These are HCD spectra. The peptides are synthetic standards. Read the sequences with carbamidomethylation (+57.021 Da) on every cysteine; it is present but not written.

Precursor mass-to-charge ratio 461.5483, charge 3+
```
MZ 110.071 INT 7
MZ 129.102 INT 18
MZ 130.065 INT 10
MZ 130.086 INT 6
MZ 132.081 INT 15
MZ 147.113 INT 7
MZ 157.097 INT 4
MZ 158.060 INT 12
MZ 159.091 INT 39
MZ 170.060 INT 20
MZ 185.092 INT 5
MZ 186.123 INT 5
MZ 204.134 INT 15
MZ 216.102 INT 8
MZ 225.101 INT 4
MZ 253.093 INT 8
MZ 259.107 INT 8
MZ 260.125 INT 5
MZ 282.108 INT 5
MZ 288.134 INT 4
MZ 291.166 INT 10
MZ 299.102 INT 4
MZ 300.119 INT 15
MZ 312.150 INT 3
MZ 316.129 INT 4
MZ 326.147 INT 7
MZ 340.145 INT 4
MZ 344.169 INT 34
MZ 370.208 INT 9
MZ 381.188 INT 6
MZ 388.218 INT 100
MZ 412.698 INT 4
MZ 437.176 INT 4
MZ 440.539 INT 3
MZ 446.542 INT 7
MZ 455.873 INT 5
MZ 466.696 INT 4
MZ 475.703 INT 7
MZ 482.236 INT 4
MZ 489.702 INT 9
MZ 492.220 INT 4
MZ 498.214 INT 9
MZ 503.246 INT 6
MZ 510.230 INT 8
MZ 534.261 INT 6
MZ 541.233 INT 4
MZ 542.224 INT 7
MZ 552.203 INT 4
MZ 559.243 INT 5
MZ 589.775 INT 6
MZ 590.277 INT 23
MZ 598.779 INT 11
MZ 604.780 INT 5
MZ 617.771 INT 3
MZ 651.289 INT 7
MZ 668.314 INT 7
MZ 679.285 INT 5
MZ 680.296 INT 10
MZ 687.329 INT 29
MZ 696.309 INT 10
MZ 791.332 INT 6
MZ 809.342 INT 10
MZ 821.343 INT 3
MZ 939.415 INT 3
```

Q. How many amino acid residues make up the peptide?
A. Residue count: 12.

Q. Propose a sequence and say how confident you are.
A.
1) WEKDHPSDPSGK, 99%

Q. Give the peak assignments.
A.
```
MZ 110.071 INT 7 imm. H
MZ 129.102 INT 18 y1-18
MZ 130.065 INT 10 ?
MZ 130.086 INT 6 y1-17
MZ 132.081 INT 15 ?
MZ 147.113 INT 7 y1
MZ 157.097 INT 4 PS-28 internal
MZ 158.060 INT 12 ?
MZ 159.091 INT 39 imm. W
MZ 170.060 INT 20 ?
MZ 185.092 INT 5 PS internal
MZ 186.123 INT 5 y2-18
MZ 204.134 INT 15 y2
MZ 216.102 INT 8 ?
MZ 225.101 INT 4 ?
MZ 253.093 INT 8 DH internal
MZ 259.107 INT 8 ?
MZ 260.125 INT 5 ?
MZ 282.108 INT 5 PSD-18 internal
MZ 288.134 INT 4 a2
MZ 291.166 INT 10 y3
MZ 299.102 INT 4 ?
MZ 300.119 INT 15 PSD internal
MZ 312.150 INT 3 ?
MZ 316.129 INT 4 b2
MZ 326.147 INT 7 ?
MZ 340.145 INT 4 b5-17(2+)
MZ 344.169 INT 34 y7(2+)
MZ 370.208 INT 9 y4-18
MZ 381.188 INT 6 KDH internal
MZ 388.218 INT 100 y4
MZ 412.698 INT 4 y8(2+)
MZ 437.176 INT 4 DHPS internal
MZ 440.539 INT 3 ?
MZ 446.542 INT 7 ?
MZ 455.873 INT 5 prec-17(3+)
MZ 466.696 INT 4 ?
MZ 475.703 INT 7 ?
MZ 482.236 INT 4 ?
MZ 489.702 INT 9 b8-17(2+)
MZ 492.220 INT 4 ?
MZ 498.214 INT 9 b8(2+)
MZ 503.246 INT 6 y5
MZ 510.230 INT 8 EKDH internal
MZ 534.261 INT 6 y10(2+)
MZ 541.233 INT 4 ?
MZ 542.224 INT 7 b4-17
MZ 552.203 INT 4 ?
MZ 559.243 INT 5 ?
MZ 589.775 INT 6 y11-18(2+)
MZ 590.277 INT 23 y6
MZ 598.779 INT 11 y11(2+)
MZ 604.780 INT 5 ?
MZ 617.771 INT 3 ?
MZ 651.289 INT 7 ?
MZ 668.314 INT 7 a5
MZ 679.285 INT 5 b5-17
MZ 680.296 INT 10 ?
MZ 687.329 INT 29 y7
MZ 696.309 INT 10 b5
MZ 791.332 INT 6 ?
MZ 809.342 INT 10 ?
MZ 821.343 INT 3 ?
MZ 939.415 INT 3 y9
```